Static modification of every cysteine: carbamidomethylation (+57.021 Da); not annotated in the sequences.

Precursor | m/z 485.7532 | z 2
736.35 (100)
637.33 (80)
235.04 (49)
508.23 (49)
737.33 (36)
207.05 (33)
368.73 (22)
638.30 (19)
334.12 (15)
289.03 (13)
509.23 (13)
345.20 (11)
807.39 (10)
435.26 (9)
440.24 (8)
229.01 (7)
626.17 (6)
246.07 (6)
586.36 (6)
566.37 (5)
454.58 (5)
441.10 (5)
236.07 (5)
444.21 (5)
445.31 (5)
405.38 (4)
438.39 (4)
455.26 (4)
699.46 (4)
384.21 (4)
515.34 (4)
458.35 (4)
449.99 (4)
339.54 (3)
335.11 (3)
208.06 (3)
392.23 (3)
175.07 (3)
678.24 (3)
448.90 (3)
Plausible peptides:
1) YAVEYVAR (0.99)
PTMs: none
Chemical formula: C45H67N11O13
Error: -0.1 ppm
Explained intensity: 81%
Bonds covered: 7 of 7
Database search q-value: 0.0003
From protein: Glycerate kinase (TCDM_06036, V5AXK4)
Protein positions: 164-171
Peak assignments: 175.07 = y1 | 246.07 = y2 | 345.20 = y3 | 508.23 = y4 | 637.33 = y5 | 736.35 = y6 | 368.73 = y6++ | 807.39 = y7 | 235.04 = b2 | 334.12 = b3 | 626.17 = b5 | 229.01 = y2-NH3 | 207.05 = a2 | 435.26 = a4 | 509.23 = y4 13C | 638.30 = y5 13C | 737.33 = y6 13C

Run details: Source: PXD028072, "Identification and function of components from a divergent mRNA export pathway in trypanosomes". Sampled organism(s): Trypanosoma cruzi Dm28c. Sample details: strain: Dm28c; treatment: pull-down bait TcSub2. Enzyme: trypsin. What were the spectra measured on? LTQ Orbitrap XL ETD. The fragment scans are low resolution (about ±0.5 m/z).